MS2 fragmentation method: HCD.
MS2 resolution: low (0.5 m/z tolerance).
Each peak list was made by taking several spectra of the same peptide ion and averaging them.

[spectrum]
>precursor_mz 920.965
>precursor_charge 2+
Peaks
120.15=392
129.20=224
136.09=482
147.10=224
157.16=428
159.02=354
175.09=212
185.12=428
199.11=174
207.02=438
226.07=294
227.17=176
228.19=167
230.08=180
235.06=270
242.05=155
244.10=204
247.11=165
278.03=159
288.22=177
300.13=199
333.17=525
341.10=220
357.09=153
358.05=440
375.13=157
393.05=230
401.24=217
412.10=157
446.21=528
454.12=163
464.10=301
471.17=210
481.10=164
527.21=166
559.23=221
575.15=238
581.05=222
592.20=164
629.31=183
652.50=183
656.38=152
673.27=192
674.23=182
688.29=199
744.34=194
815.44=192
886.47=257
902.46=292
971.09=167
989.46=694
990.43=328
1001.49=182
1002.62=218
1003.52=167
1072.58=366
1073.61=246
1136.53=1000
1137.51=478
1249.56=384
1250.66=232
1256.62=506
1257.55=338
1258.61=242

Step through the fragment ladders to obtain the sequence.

The precursor m/z of 920.965 at charge 2+ translates to a neutral mass of 1839.915 Da.

y series, read from the C-terminus, starting from water plus a proton (19.018):
y1 147.10: +128.08 = K/Q
y2 333.17: +186.07 = W
y3 446.21: +113.04 = L/I
y4 559.23: +113.02 = L/I
y5 673.27: +114.04 = N
y6 744.34: +71.07 = A
y7 815.44: +71.10 = A
y8 902.46: +87.02 = S
y9 989.46: +87.00 = S
y10 1136.53: +147.07 = F
y11 1249.56: +113.03 = L/I
Mass difference, last y ion to MH+: 591.36 = a gap, left open

b ladder, read from the N-terminal end, beginning with a proton (1.007):
b(n) 235.06: +234.05 = a gap, left open
b(n) 464.10: +229.04 = a gap, perhaps D + N, or K/Q + T
b(n) 592.20: +128.10 = K/Q

Combined: [234.05][229.04](K/Q)LFSSAANLLW(K/Q). These steps give only the mass of each gap. Leu and Ile weigh the same, so both are written L.

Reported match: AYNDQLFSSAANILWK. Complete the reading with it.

The gap of 234.05 is AY, calculated 234.100.
The gap of 229.04 is ND, calculated 229.070.
Whole peptide: calculated 1839.916 Da, measured 1839.915.

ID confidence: 0.99
Ions assigned: 147.10 [y1 +K] | 333.17 [y2 +W] | 446.21 [y3 +L] | 559.23 [y4 +I] | 673.27 [y5 +N] | 744.34 [y6 +A] | 815.44 [y7 +A] | 902.46 [y8 +S] | 989.46 [y9 +S] | 1136.53 [y10 +F] | 1249.56 [y11 +L] | 235.06 [b2 +AY] | 464.10 [b4 +ND] | 592.20 [b5 +Q] | 656.38 [y5-NH3] | 575.15 [b5-NH3] | 688.29 [b6-NH3] | 207.02 [a2] | 120.15 [Imm-F] | 136.09 [Imm-Y] | 159.02 [Imm-W] | 990.43 [y9 13C] | 1137.51 [y10 13C] | 1250.66 [y11 13C]